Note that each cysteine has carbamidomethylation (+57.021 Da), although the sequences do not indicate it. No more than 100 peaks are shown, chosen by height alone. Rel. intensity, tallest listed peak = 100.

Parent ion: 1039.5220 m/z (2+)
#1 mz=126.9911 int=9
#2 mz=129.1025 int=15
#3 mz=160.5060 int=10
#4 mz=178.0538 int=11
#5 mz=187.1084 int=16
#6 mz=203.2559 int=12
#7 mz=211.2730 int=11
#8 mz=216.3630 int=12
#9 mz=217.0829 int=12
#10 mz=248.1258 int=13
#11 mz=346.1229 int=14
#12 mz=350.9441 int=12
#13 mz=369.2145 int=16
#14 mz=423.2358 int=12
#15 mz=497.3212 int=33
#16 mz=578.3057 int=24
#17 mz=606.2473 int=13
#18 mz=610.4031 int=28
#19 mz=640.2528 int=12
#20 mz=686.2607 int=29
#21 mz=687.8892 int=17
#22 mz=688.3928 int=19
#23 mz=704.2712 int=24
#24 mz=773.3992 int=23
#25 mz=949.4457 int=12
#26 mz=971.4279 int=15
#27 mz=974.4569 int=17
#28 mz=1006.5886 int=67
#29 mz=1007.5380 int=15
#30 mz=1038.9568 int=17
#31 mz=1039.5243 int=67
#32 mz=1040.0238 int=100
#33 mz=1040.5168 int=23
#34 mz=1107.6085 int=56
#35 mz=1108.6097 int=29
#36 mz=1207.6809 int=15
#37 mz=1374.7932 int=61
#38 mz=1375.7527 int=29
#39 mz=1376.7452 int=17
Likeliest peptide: AASEDETPAVTPSPDIPRPK
ID confidence: toss-up, 60%
Lower-ranked matches: none close
What each peak is:
  129.1025 y1-H2O
  346.1229 internal DET
  369.2145 internal TPAV
  497.3212 y4
  610.4031 y5
  686.2607 b7-H2O
  687.8892 y13 2+
  688.3928 y13 2+ iso1
  704.2712 b7
  971.4279 b10
  1039.5243 prec 2+
  1040.0238 prec 2+ iso1
  1040.5168 prec 2+ iso2
  1107.6085 y10
  1108.6097 y10 iso1

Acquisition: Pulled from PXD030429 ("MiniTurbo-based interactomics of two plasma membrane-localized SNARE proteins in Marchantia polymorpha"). Sample: Marchantia polymorpha. Enzymatic digestion was performed using trypsin. Fragment spectra were generated by HCD and measured on Q Exactive.